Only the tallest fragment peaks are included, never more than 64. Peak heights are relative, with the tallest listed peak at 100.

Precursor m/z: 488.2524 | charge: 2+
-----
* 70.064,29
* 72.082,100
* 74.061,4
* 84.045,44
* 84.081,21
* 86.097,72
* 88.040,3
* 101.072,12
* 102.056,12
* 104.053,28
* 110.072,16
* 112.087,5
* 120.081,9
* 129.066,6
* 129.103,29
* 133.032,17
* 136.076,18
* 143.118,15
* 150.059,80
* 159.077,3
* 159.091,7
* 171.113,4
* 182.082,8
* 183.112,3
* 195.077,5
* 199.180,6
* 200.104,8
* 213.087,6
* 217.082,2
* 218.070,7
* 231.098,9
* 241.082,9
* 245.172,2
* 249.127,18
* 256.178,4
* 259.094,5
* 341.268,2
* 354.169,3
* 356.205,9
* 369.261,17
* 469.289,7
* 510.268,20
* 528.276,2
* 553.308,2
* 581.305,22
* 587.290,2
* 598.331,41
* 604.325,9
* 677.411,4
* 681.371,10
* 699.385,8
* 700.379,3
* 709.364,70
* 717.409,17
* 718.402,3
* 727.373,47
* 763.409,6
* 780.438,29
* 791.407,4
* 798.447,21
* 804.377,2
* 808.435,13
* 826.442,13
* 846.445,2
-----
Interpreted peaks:
* 150.059 = y1 +M
* 249.127 = y2 +V
* 604.325 = y5 +RAQ
* 717.409 = y6 +L
* 846.445 = y7 +E
* 259.094 = b2 +EE
* 528.276 = b4 +LR
* 727.373 = b6 +AQ
* 826.442 = b7 +V
* 587.290 = y5-NH3
* 700.379 = y6-NH3
* 241.082 = b2-H2O
* 354.169 = b3-H2O
* 510.268 = b4-H2O
* 581.305 = b5-H2O
* 709.364 = b6-H2O
* 808.435 = b7-H2O
* 102.056 = a1
* 231.098 = a2
* 798.447 = a7
* 200.104 = int. AQ
* 356.205 = int. RAQ
* 469.289 = int. LRAQ
* 72.082 = imm. V
* 84.045 = imm. E-H2O
* 86.097 = imm. L/I
* 101.072 = imm. Q
* 104.053 = imm. M
* 112.087 = imm. R-NH3
Likeliest peptide: EELRAQVM [0.99]
Intensity explained: 65%
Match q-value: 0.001
Source protein: Eukaryotic translation initiation factor 5B (EIF5B, O60841)
Taxon: Homo sapiens
Neutral mass: 974.490 Da
Residues the ladder does not order: A5-Q6

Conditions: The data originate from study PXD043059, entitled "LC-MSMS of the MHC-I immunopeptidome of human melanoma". The sample under study is from Homo sapiens. Sample conditions: extract: MHC class I immunoprecipitated peptides. Measurement was carried out with no protease digestion. Measurements were performed with orbitrap as the instrument.